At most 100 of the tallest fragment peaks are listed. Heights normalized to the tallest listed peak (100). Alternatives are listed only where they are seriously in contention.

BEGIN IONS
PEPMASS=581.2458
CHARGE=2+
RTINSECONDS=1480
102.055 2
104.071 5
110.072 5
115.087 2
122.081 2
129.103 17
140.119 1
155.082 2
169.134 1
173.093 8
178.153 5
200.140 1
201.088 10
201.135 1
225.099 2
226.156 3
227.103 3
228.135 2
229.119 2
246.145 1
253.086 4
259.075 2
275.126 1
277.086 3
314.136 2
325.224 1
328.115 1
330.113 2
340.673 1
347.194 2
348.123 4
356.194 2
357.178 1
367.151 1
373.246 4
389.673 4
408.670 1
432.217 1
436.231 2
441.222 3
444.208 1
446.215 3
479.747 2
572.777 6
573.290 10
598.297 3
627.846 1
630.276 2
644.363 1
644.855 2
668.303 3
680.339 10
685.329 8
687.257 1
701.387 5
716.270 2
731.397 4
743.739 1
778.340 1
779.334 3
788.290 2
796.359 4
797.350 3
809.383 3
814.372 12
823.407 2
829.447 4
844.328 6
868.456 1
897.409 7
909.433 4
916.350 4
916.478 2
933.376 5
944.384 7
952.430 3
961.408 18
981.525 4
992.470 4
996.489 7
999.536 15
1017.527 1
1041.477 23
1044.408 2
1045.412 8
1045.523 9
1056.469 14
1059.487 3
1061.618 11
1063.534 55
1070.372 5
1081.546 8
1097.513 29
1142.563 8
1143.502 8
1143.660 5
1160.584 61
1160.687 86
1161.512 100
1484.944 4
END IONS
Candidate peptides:
* AEM[Oxidation]ESSHQQV (90%)
Matched intensity: 15%
Protein: TRIO and F-actin-binding protein (TRIOBP, Q9H2D6)
Species: Homo sapiens
Order not shown by the fragments: A1-E2, S6-H7
Ion assignments: {"246.145": "y2", "598.297": "y5", "685.329": "y6", "814.372": "y7", "961.408": "y8", "201.088": "b2", "348.123": "b3", "788.290": "b7", "916.350": "b8", "1044.408": "b9", "228.135": "y2-H2O", "229.119": "y2-NH3", "356.194": "y3-H2O", "357.178": "y3-NH3", "668.303": "y6-NH3", "796.359": "y7-H2O", "797.350": "y7-NH3", "897.409": "y8-CH4SO", "944.384": "y8-NH3", "330.113": "b3-H2O", "173.093": "a2", "102.055": "imm. E", "110.072": "imm. H"}

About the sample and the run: The sample analysed here came from Homo sapiens. Sample details: strain: HCT116; material: colon cancer cells. Digestion: none; peptides measured without protease treatment. Spectra were acquired on Orbitrap Fusion Lumos.